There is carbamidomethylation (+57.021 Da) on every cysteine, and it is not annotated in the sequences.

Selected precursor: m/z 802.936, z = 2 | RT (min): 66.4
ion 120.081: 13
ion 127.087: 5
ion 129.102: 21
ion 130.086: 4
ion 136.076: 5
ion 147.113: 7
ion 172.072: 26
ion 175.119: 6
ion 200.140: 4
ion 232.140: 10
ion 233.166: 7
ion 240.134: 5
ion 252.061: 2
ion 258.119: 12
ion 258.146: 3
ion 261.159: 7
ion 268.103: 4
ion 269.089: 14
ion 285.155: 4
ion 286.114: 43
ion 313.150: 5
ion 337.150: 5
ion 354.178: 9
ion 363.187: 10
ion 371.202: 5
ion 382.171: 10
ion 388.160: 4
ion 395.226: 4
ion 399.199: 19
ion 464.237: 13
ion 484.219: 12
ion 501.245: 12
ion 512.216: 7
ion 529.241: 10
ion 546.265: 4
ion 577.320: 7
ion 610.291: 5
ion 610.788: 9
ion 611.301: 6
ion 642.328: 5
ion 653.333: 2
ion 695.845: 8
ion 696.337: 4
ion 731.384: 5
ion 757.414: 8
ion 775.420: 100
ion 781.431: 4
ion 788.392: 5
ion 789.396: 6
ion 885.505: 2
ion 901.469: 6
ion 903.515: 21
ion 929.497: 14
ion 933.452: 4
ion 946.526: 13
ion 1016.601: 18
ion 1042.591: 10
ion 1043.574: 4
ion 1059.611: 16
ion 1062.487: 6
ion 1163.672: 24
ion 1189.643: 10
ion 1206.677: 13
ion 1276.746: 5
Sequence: NGNLFLK(carb)PTLTSEK
Probability: 90%
Cleavages seen: 10 of 13; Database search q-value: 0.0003; Source protein: GH16 domain-containing protein (DPMN_188878, A0A9D4DRI8); Residues: 193-206; Observed mass: 1603.857 Da
Marked peaks: y1 (147.11) | y3 (363.19) | y4 (464.24) | y5 (577.32) | y7 (775.42) | y8 (946.53) | y9 (1059.61) | y10 (1206.68) | b2 (172.07) | b3 (286.11) | b4 (399.20) | b5 (546.27) | y1-H2O (129.10) | y1-NH3 (130.09) | y2-H2O (258.15) | y7-H2O (757.41) | y8-NH3 (929.50) | y9-NH3 (1042.59) | y10-NH3 (1189.64) | b3-H2O (268.10) | b3-NH3 (269.09) | b4-NH3 (382.17) | b5-NH3 (529.24) | b6-NH3 (642.33) | a3 (258.12) | a4 (371.20) | internal LF-CO (233.17) | internal LF (261.16) | internal GNL (285.16) | imm(F) (120.08)

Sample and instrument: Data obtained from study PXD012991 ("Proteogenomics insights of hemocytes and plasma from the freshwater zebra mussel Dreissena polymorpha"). Derived from Dreissena polymorpha. The enzyme used for digestion was trypsin. MS instrument: Q Exactive.